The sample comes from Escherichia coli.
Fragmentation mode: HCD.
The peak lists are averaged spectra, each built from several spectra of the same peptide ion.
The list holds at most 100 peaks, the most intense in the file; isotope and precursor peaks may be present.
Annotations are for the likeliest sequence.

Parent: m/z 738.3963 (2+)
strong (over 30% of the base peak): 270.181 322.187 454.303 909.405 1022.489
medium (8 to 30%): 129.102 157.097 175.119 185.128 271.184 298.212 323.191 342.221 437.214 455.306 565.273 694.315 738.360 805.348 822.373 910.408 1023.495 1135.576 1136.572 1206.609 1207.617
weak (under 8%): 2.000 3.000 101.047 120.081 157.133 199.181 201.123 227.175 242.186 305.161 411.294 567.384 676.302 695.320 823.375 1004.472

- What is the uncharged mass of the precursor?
  By the relation M = (m/z − 1.00728) × 2, M is 1474.778 Da.

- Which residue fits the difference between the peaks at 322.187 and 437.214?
  The interval measures 115.027 and matches aspartate (D), residue mass 115.027.

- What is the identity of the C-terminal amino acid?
  R, arginine.

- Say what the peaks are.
  175.12 (y1 +R) | 322.19 (y2 +F) | 437.21 (y3 +D) | 565.27 (y5 +GA) | 694.32 (y6 +E) | 822.37 (y7 +Q) | 909.41 (y8 +S) | 1022.49 (y9 +L) | 1135.58 (y10 +L) | 1206.61 (y11 +A) | 157.10 (b1 +(carb)-L) | 270.18 (b2 +I) | 454.30 (b4 +AL) | 567.38 (b5 +L) | 305.16 (y2-NH3) | 676.30 (y6-H2O) | 805.35 (y7-NH3) | 1004.47 (y9-H2O) | 129.10 (a1) | 242.19 (a2) | 157.13 (internal IA-CO) | 185.13 (internal IA) | 199.18 (internal LL-CO) | 201.12 (internal LS) | 227.18 (internal LL) | 298.21 (internal IAL) | 411.29 (internal IALL) | 120.08 (Imm-F) | 271.18 (b2 isotope) | 323.19 (y2 isotope) | 455.31 (b4 isotope) | 695.32 (y6 isotope) | 823.38 (y7 isotope) | 910.41 (y8 isotope) | 1023.50 (y9 isotope) | 1136.57 (y10 isotope) | 1207.62 (y11 isotope)

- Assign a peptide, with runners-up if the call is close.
  (carb)-LIALLSQEGADFR
Confidence: high

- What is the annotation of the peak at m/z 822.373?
  m/z 822.373 represents y7, namely the last 7 residues (QEGADFR), charge 1+.

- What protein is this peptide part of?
  Multifunctional Ser/Thr-tRNA deacylase ProXp-y (proXp-y, P64483), residues 14 to 26.

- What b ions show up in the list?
  b1, b2, b4 and b5.